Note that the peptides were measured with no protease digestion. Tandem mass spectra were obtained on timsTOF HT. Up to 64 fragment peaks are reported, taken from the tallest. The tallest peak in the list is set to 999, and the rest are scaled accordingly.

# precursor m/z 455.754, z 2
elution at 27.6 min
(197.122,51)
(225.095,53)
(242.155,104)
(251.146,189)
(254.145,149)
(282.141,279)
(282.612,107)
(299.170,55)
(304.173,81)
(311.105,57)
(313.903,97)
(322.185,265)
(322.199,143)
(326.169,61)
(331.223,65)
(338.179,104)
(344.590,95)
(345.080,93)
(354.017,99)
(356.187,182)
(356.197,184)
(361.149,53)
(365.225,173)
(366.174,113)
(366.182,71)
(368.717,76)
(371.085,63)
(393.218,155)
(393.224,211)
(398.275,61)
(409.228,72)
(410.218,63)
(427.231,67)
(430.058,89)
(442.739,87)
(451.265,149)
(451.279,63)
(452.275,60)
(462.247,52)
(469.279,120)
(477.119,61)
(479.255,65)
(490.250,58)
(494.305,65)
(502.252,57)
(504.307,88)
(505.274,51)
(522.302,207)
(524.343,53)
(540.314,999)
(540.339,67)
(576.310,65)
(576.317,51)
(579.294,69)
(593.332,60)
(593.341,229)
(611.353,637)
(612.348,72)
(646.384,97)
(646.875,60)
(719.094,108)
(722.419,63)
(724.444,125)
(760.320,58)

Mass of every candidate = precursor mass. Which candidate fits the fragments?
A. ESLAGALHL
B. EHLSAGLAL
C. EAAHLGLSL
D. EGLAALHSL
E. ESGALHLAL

EGLAALHSL, choice D. Matched b and y ions stand at 0 for A, 0 for B, 1 for C, 5 for D and 0 for E.

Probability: 0.99
What each peak is: 282.141 [b3-H2O]; 338.179 [y3-H2O]; 356.197 [y3]; 393.224 [int AALH]; 451.265 [y4-H2O]; 469.279 [y4]; 522.302 [y5-H2O]; 540.314 [y5]; 593.341 [y6-H2O]; 611.353 [y6]; 724.444 [y7]